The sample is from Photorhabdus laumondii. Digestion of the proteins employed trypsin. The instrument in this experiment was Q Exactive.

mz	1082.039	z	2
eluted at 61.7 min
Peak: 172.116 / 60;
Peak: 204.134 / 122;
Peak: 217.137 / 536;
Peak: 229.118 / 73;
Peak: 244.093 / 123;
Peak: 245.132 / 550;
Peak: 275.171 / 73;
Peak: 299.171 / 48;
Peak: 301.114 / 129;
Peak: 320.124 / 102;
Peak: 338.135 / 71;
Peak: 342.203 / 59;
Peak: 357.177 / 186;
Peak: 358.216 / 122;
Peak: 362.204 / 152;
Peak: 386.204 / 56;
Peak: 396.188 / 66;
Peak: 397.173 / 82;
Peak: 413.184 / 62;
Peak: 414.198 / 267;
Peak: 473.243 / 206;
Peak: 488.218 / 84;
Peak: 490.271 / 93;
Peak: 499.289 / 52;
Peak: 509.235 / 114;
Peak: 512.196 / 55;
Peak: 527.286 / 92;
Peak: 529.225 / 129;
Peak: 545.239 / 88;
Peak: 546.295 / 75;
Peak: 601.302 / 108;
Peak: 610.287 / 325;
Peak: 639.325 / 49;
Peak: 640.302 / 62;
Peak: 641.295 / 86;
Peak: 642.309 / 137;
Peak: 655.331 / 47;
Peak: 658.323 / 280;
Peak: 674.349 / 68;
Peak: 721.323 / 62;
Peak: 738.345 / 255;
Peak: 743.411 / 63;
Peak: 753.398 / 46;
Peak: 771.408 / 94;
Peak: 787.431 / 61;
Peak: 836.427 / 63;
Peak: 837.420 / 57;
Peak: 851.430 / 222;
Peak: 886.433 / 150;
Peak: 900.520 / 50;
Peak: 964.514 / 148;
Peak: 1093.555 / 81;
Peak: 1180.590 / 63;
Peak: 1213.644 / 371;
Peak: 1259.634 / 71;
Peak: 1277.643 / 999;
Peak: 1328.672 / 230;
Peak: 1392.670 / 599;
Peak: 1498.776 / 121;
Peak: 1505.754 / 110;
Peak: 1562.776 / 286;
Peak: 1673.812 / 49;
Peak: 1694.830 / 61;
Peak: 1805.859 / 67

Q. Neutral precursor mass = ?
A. 2162.063 Da. Working: subtract the proton mass 1.00728 from the m/z, then multiply by 2.

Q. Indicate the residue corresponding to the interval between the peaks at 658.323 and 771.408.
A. The gap is 113.085, which matches leucine or isoleucine (L/I), residue mass 113.084.

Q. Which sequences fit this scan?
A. MILDQGIDPSELLQTM(ox)SAGK
Match confidence: 99%

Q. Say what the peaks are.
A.
y2 204.134
a2 217.137
internal LD 229.118
internal DQ 244.093
b2 245.132
y3 275.171
internal QGI 299.171
internal DQG 301.114
internal ILD 342.203
internal LDQ 357.177
b3 358.216
y4 362.204
internal LDQG 414.198
b4 473.243
y5 509.235
y6-CH4SO 546.295
b5 601.302
y6 610.287
y12^2+ 639.325
b6-NH3 641.295
b6 658.323
y7-CH4SO 674.349
y7-NH3 721.323
y7 738.345
a7 743.411
b7 771.408
y8-CH4SO 787.431
y8 851.430
b8 886.433
y9-CH4SO 900.520
y9 964.514
y10 1093.555
y11 1180.590
y12-CH4SO 1213.644
y12-H2O 1259.634
y12 1277.643
y13-CH4SO 1328.672
y13 1392.670
y15-CH4SO 1498.776
y14 1505.754
y15 1562.776
y16-NH3 1673.812
y17 1805.859

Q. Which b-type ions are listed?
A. b2, b3, b4, b5, b6, b7 and b8.

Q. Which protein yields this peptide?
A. DNA-binding protein (GPY51_17440, A0A6L9JMI1), residues 63 to 82.